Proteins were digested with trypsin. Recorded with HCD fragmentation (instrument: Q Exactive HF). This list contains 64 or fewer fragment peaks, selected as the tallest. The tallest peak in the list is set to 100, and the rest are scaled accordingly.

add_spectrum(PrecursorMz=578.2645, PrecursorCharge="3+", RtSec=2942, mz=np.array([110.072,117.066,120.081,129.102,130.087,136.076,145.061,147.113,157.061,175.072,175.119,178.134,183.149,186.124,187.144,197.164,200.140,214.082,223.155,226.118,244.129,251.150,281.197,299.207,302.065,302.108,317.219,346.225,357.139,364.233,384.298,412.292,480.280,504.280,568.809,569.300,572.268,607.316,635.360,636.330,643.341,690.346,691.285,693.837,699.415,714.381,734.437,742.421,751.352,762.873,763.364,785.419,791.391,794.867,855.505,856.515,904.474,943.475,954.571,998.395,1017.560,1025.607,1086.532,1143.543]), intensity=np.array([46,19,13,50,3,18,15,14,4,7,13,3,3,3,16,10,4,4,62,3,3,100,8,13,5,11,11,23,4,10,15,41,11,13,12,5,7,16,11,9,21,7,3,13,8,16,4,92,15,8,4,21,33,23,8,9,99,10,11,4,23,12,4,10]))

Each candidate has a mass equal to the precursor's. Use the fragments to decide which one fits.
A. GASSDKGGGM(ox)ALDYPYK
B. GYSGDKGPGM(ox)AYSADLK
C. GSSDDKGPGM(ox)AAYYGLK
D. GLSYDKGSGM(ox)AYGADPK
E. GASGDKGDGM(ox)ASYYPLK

Answer: C

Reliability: 0.99
Marked peaks: {"a2": 117.066, "y1-H2O": 129.102, "y1-NH3": 130.087, "Imm-Y": 136.076, "b2": 145.061, "y1": 147.113, "b3-H2O": 214.082, "y3": 317.219, "y4": 480.280, "y11++": 572.268, "y12++": 636.330, "y5": 643.341, "y13++": 693.837, "y6": 714.381, "y14++": 751.352, "y15-CH4SO++": 762.873, "y7": 785.419, "y15++": 794.867, "y10": 1086.532, "y11": 1143.543}
Looks chimeric with: KAVIPAAGLGTR/2 at m/z 577.36, with y1 175.119, b2 200.140, b3 299.207, b4 412.292, y8 742.421, y9 855.505, y10 954.571, y11 1025.607